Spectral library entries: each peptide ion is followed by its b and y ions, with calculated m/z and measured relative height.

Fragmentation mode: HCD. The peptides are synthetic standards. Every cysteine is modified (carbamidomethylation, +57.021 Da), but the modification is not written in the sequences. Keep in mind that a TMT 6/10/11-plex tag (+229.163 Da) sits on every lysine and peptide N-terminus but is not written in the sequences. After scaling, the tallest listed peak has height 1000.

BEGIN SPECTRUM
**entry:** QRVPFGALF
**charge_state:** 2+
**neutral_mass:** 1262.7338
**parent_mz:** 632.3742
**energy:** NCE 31
mz | relative abundance | Ion
166.086 | 180 | y1
279.170 | 210 | y2
355.729 | 30 | b4++
358.229 | 50 | b1
429.263 | 80 | b5++
457.774 | 170 | b6++
493.293 | 760 | b7++
514.330 | 130 | b2
549.835 | 1000 | b8++
613.398 | 110 | b3
651.350 | 130 | y6
710.451 | 10 | b4
750.419 | 30 | y7
857.519 | 40 | b5
906.520 | 50 | y8
914.541 | 80 | b6
985.578 | 330 | b7
1098.662 | 70 | b8
END SPECTRUM

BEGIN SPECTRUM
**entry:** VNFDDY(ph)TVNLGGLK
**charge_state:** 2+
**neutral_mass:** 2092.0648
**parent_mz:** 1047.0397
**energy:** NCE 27
mz | relative abundance | Ion
329.239 | 810 | b1
376.276 | 1000 | y1
443.282 | 400 | b2
489.360 | 160 | y2
546.381 | 320 | y3
590.350 | 240 | b3
603.403 | 630 | y4
705.377 | 750 | b4
716.487 | 300 | y5
820.404 | 750 | b5
830.530 | 420 | y6
929.598 | 100 | y7
1030.646 | 130 | y8
1063.433 | 90 | b6
1164.481 | 90 | b7
1263.550 | 170 | b8
1273.675 | 390 | y9
1377.593 | 130 | b9
1388.702 | 340 | y10
1490.677 | 170 | b10
1503.729 | 130 | y11
1547.698 | 70 | b11
1604.719 | 60 | b12
1650.798 | 100 | y12
1717.804 | 170 | b13
1764.841 | 140 | y13
END SPECTRUM

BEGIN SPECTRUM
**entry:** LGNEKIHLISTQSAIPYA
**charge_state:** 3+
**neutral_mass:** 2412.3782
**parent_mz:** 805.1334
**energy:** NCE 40
mz | relative abundance | Ion
253.118 | 310 | y2
343.254 | 80 | b1
350.171 | 410 | y3
400.276 | 30 | b2
500.813 | 190 | b5++
514.319 | 30 | b3
557.355 | 460 | b6++
625.885 | 1000 | b7++
643.361 | 50 | b4
682.427 | 670 | b8++
738.969 | 340 | b9++
782.485 | 120 | b10++
833.009 | 60 | b11++
897.038 | 140 | b12++
940.554 | 60 | b13++
976.073 | 30 | b14++
1000.619 | 40 | b5
1113.703 | 60 | b6
1363.846 | 20 | b8
END SPECTRUM